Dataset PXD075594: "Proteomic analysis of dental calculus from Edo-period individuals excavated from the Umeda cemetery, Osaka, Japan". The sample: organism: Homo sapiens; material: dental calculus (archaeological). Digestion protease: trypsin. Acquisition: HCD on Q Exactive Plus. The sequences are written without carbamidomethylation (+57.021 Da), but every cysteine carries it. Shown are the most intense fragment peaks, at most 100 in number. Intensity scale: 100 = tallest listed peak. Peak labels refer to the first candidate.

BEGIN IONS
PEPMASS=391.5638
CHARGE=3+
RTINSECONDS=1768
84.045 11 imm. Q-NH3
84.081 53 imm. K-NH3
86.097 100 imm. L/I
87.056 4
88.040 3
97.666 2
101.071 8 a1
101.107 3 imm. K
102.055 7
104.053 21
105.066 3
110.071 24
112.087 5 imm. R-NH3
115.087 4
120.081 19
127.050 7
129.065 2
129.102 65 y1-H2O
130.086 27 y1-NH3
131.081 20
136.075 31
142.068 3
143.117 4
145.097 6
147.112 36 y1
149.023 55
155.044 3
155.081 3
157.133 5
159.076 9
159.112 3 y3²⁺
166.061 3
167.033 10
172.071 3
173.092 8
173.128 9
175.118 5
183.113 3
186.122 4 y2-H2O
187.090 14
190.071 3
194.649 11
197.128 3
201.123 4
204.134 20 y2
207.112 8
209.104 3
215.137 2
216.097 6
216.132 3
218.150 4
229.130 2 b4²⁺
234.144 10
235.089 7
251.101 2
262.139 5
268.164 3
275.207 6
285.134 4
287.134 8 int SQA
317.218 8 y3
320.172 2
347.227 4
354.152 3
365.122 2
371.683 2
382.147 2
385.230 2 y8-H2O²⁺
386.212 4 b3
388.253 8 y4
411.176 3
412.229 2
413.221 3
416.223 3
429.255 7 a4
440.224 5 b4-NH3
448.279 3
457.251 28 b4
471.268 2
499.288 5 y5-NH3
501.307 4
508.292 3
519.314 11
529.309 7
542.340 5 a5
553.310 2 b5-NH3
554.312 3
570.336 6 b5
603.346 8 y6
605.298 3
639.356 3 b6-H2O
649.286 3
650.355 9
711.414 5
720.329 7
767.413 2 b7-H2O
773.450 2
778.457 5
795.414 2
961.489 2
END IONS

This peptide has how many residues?
It has 11 residues.

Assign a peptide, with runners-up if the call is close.
QRTAISQAIGK [99%]

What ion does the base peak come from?
The identity of the m/z 86.097 peak is imm. L/I: the immonium ion of leucine or isoleucine.

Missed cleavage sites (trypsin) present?
The enzyme failed to cut after R2, giving a count of 1.

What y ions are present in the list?
y1, y2, y3, y4 and y6.